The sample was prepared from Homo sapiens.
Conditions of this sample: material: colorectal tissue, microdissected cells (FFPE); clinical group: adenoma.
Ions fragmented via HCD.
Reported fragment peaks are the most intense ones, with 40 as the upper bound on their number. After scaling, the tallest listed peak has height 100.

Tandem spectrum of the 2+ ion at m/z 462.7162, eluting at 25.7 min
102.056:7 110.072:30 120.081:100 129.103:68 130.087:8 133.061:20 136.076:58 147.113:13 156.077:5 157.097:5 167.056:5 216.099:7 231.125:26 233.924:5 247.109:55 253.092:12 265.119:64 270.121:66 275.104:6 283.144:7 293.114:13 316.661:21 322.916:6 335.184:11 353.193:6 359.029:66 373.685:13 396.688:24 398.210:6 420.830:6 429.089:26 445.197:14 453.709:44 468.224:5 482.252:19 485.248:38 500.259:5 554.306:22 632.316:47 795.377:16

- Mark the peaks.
  133.061 (y1 +N), 270.121 (y2 +H), 398.210 (y3 +K), 485.248 (y4 +S), 632.316 (y5 +F), 316.661 (y5++), 795.377 (y6 +Y), 293.114 (b2 +EY), 396.688 (b6++), 253.092 (y2-NH3), 468.224 (y4-NH3), 275.104 (b2-H2O), 102.056 (a1), 265.119 (a2), 453.709 (prec-H2O++), 335.184 (internal SKH-H2O), 353.193 (internal SKH), 500.259 (internal FSKH), 110.072 (immonium H), 120.081 (immonium F), 136.076 (immonium Y)

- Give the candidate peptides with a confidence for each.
  EYFSKHN
Estimated probability: 99%
Could also be: none close

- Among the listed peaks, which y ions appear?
  y1, y2, y3, y4, y5 and y6.

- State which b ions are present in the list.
  b2 and b6.

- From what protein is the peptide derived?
  Peroxiredoxin-2 (PRDX2, P32119), residues 192 to 198.

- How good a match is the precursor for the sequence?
  From the calculated m/z, 462.7141, an error of +4.4 ppm follows.